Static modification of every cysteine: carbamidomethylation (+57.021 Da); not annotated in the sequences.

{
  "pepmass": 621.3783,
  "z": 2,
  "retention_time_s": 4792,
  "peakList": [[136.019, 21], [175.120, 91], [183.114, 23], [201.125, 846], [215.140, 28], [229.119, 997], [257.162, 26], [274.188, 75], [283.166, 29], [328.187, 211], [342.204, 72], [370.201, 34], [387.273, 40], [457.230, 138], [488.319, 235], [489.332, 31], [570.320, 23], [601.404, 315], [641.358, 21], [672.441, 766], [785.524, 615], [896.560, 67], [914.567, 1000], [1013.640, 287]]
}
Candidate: DLVEIAITLVR
Conf.: very high
PTMs: none; Theoretical neutral mass: 1240.7391 Da; Matched intensity: 98%; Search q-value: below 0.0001; Source protein: ATP-dependent protease ATPase subunit HslU (hslU, Q57AH9); Residues the ladder does not order: D1-L2
Matched peaks:
y1	175.12
a2	201.13
int(IT)	215.14
b2	229.12
y2-NH3	257.16
y2	274.19
b3	328.19
int(LVE)	342.20
y3	387.27
b4	457.23
y4	488.32
b5	570.32
y5	601.40
b6	641.36
y6	672.44
y7	785.52
y8-H2O	896.56
y8	914.57
y9	1013.64

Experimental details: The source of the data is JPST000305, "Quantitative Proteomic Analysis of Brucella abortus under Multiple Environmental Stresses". The sample is from Brucella abortus. Sample details: strain: 104-M; material: cells. Protease used: trypsin. Instrument used: Q Exactive.